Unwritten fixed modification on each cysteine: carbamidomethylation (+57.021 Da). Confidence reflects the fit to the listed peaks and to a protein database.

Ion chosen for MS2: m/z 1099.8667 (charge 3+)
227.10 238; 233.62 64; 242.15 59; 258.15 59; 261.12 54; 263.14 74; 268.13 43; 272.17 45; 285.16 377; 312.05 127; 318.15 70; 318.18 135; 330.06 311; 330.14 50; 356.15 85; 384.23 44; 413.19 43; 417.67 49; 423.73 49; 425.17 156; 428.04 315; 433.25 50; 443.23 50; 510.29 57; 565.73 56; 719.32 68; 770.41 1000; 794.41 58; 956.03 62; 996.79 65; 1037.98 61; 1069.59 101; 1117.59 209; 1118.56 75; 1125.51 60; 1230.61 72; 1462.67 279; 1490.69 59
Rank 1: NVAVFDTAFHQTMPEESYLYALPYSLYK
Match confidence: 0.90
PTMs: none; Chemical formula: C155H221N33O45S; Calculated mass: 3296.5740 Da; Matched intensity: 56%; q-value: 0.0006
Peak identities:
internal-PE	227.10
internal-PY	261.12
b_3-NH3	268.13
b_3	285.16
internal-AVF	318.18
internal-PEE	356.15
b_4	384.23
internal-FHQ	413.19
y_7-H2O²⁺	433.25
y_4	510.29
internal-PEESYL	719.32
y_6	770.41
y_9	1117.59
b_13	1462.67

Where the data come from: Runs appear to be phosphoproteomic analyses (HAMMOC phosphopeptide enrichment) of Klebsiella pneumoniae and a magA-related sample. Protease used: trypsin.